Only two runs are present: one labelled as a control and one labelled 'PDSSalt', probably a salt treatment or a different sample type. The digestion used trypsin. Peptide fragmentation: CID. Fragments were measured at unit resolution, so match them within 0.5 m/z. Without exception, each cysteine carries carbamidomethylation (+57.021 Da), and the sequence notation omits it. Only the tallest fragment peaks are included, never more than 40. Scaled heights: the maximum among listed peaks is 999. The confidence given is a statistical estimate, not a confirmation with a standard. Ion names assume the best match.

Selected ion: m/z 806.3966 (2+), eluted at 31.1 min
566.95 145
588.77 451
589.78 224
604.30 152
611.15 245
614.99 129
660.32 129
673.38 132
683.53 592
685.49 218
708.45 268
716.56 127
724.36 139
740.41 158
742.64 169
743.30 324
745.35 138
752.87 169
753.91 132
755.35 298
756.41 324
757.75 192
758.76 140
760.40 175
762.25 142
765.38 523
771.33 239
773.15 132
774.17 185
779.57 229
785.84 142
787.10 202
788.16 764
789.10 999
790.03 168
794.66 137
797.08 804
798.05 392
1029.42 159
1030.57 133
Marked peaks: {"parent-H2O 2+": 797.08, "y11 2+": 685.49, "y8": 1029.42, "b7-NH3": 740.41, "y4": 604.30, "y5-NH3": 724.36, "y8 isotope": 1030.57}
Candidate: ELLNISSNHHEYR
Match probability: 0.90
Other possibilities: none found
Modified residues: none
Elemental formula: C69H106N22O23
Monoisotopic mass: 1610.7801 Da
Share of listed intensity explained: 17%
Cleavages seen: 3 of 12
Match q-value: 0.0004
Observed mass: 1610.779 Da